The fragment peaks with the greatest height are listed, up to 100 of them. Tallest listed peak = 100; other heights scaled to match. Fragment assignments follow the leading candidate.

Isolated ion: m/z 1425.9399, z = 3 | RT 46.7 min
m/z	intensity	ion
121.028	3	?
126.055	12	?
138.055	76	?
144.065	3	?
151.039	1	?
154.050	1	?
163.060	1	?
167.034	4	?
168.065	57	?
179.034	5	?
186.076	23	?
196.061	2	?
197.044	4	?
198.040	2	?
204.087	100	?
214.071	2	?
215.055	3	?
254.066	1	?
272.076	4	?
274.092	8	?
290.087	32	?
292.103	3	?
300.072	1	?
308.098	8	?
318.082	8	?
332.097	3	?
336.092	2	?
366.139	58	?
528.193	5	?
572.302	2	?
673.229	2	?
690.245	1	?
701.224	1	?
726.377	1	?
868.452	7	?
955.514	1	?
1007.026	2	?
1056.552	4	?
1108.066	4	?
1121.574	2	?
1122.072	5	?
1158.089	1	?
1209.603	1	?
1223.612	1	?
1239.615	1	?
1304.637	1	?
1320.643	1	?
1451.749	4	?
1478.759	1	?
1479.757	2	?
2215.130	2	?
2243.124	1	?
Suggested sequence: unassigned
Neutral mass: 4274.798 Da

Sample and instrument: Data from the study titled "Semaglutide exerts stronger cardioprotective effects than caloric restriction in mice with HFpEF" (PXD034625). Taxonomy: Mus musculus. The sample: material: blood plasma. Cleaved with trypsin. Precursors were fragmented using HCD.